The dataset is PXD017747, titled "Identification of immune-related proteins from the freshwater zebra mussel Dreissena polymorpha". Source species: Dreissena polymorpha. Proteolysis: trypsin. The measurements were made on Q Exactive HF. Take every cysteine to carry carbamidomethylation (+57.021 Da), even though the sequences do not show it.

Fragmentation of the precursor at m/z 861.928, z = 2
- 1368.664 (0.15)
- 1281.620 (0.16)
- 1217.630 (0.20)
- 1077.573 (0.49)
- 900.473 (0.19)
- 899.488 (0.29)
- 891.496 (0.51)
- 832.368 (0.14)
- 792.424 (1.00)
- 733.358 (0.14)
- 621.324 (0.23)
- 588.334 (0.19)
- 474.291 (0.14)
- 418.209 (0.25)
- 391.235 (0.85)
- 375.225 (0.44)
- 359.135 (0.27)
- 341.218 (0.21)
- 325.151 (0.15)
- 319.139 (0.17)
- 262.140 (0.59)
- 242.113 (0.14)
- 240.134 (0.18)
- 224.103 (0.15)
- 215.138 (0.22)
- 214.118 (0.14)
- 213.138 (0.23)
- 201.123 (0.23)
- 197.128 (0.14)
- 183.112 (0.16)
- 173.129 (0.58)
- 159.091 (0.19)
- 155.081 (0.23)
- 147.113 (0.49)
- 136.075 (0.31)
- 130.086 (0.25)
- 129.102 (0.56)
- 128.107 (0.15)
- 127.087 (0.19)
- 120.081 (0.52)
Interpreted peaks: 147.113 y1 +K, 262.140 y2 +D, 375.225 y3 +I, 474.291 y4 +V, 588.334 y5 +N, 792.424 y7 +GF, 891.496 y8 +V, 1077.573 y9 +W, 1281.620 y11 +GM[+15.9949], 1368.664 y12 +S, 733.358 y13²⁺ +P, 201.123 b2 +VT, 832.368 b8, 129.102 y1-H2O, 130.086 y1-NH3, 1217.630 y11-CH4SO, 183.112 b2-H2O, 240.134 b3-H2O, 173.129 a2, 127.087 internal GP-CO, 155.081 internal GP, 214.118 internal NV, 224.103 internal GPS-H2O, 242.113 internal GPS, 319.139 internal GFN, 418.209 internal VGFN, 120.081 imm(F), 159.091 imm(W)
Sequence: VTGPSGM[+15.9949]WVGFNVIDK
Conf.: confident, 99%
Modifications: oxidation on M7
Formula: C78H119N19O23S
Theoretical neutral mass: 1721.8447 Da
Share of listed intensity explained: 73%
Cleavages seen: 12 of 15